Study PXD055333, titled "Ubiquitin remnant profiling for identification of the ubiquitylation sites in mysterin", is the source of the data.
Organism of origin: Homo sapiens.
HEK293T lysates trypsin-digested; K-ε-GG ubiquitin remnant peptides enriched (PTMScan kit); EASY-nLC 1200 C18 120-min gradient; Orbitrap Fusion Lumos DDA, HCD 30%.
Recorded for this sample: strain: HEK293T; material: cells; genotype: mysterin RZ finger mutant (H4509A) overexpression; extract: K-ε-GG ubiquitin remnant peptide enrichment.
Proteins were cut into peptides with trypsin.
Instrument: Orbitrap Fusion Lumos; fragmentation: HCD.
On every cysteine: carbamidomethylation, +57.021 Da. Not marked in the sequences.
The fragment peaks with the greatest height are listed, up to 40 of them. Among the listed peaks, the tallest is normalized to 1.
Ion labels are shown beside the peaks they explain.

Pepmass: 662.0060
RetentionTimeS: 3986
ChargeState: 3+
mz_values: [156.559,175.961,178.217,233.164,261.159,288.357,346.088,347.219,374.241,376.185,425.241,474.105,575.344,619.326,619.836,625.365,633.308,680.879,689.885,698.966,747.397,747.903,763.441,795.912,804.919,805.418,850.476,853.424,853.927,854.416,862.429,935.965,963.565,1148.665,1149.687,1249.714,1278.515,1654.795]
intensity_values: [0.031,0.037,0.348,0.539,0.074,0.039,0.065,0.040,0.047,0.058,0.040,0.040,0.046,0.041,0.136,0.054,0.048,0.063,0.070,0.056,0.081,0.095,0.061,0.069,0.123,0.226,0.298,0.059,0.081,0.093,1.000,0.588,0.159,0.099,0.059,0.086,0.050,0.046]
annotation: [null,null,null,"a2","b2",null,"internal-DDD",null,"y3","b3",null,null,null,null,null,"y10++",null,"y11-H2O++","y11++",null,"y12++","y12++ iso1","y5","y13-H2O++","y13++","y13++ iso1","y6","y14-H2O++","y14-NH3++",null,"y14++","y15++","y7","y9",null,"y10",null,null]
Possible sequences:
  LFDDDETGKISFK[GG]NLK 99%
PTMs: a diglycine remnant of ubiquitin on K13
Formula: C88H138N22O30
Error: +0.6 ppm
Matched intensity: 78%
Bond coverage: 11 of 15
Observed mass: 1982.996 Da
Stretches of unproven order: G8-K9, F12-K13, N14-K16